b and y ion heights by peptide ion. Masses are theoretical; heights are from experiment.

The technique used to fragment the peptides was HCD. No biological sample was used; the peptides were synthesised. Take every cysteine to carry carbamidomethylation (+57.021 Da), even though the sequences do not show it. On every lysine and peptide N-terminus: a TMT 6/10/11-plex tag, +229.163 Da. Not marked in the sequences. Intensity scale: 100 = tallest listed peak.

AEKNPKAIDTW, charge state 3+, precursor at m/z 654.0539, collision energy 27
205.097	20	y1
301.207	20	b1
306.145	40	y2
394.258	40	b3++
430.250	40	b2
451.279	80	b4++
678.434	60	b6++
713.953	40	b7++
765.956	40	y9++
770.495	60	b8++
828.008	100	b9++
830.477	40	y10++
878.532	40	b10++
1059.604	40	y7

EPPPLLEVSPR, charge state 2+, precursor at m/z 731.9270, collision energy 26
272.172	2	y2
359.213	93	b1
455.771	3	y8++
456.266	6	b2
458.272	13	y4
504.298	11	y9++
552.824	45	y10++
553.318	15	b3
587.315	2	y5
700.399	2	y6
763.455	3	b5
876.539	2	b6
910.536	6	y8
1005.582	10	b7
1007.588	8	y9
1104.641	100	y10
1191.682	4	b9

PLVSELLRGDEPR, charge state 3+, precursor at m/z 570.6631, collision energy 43
175.119	33	y1
272.172	100	y2
401.214	12	y3
440.307	16	b2
478.270	4	y8++
539.375	10	b3
573.263	7	y5
626.407	6	b4
655.388	23	b10++
692.383	1	y12++
719.909	6	b11++
755.450	12	b5
768.435	1	b12++
868.534	4	b6

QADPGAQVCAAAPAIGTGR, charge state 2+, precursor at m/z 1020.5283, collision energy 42
175.119	13	y1
232.140	4	y2
333.188	3	y3
358.229	56	b1
390.210	11	y4
429.266	23	b2
503.294	5	y5
544.293	100	b3
574.331	2	y6
641.346	1	b4
671.383	18	y7
698.367	8	b5
742.421	8	y8
769.404	8	b6
813.458	5	y9
884.495	5	y10
897.463	9	b7
996.531	3	b8
1044.526	6	y11
1143.594	4	y12
1156.562	1	b9
1227.599	1	b10
1271.652	2	y13
1298.636	1	b11
1342.690	1	y14
1399.711	1	y15
1496.764	26	y16

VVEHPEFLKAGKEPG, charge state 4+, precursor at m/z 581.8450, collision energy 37
173.092	8	y2
329.239	17	b1
347.708	24	b4++
396.234	2	b5++
428.307	16	b2
460.756	15	b6++
513.310	5	b9+++
534.290	7	b7++
536.989	2	b10+++
544.324	27	y11+++
557.350	100	b3
572.858	24	y7++
590.010	2	y12+++
590.832	2	b8++
629.400	20	y8++
659.393	5	y4
666.047	3	y14+++
694.409	52	b4
702.934	52	y9++
716.414	17	y5
718.096	2	b13+++
767.456	27	y10++
787.451	16	y6
815.982	39	y11++
998.567	2	y14++